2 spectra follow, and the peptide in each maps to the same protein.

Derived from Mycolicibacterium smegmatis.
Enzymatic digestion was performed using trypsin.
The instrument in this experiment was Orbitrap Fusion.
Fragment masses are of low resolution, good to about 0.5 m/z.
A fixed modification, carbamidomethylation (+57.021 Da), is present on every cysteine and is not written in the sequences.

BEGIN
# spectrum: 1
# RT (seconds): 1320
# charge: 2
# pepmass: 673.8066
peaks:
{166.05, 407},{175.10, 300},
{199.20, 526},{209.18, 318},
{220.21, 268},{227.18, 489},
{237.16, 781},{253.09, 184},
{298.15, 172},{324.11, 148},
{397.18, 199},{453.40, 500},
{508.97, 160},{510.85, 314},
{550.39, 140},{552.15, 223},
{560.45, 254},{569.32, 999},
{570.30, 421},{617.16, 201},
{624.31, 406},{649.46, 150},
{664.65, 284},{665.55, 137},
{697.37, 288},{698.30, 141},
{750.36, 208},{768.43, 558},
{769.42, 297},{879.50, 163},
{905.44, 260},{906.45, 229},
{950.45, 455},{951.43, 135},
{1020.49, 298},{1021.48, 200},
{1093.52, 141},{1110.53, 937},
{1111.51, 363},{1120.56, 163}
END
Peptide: VHCAEYFHQR
Match confidence: very high
Explained peaks:
y1 175.10
y5 750.36
y6 879.50
y7 950.45
y8 1110.53
y9(2+) 624.31
b2 237.16
b3 397.18
y4-18 569.32
y8-17 1093.52
a2 209.18
prec-18(2+) 664.65
y4-18 M+1 570.30
y7 M+1 951.43
y8 M+1 1111.51

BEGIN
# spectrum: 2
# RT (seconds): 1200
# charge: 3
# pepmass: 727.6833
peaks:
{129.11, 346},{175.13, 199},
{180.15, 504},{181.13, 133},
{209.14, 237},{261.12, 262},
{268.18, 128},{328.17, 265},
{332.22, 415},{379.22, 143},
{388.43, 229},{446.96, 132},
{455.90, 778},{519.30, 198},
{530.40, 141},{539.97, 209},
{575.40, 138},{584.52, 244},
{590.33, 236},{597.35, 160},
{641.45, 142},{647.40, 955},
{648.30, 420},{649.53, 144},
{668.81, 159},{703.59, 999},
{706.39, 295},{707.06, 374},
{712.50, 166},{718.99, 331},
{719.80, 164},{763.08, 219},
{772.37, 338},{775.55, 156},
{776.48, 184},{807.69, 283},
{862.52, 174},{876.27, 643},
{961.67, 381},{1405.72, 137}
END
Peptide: LM(+15.99)AVHAHPDDESSKGAATTAR
Match confidence: very high
Explained peaks:
y1 175.13
y5 519.30
y6 590.33
y7 647.40
y8 775.55
y8(2+) 388.43
y9 862.52
y11(2+) 539.97
y12(2+) 597.35
y14 1405.72
y14(2+) 703.59
y16(2+) 807.69
y17(2+) 876.27
y17(3+) 584.52
b2 261.12
b3 332.22
b7 776.48
y15-18(2+) 763.08
y7 M+1 648.30

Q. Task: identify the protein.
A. Mycothiol S-conjugate amidase (mca, A0R2W9).

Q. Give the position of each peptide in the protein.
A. LMAVHAHPDDESSKGAATTAR (6-26), VHCAEYFHQR (223-232).

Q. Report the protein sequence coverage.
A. Coverage 11% (31/288 residues).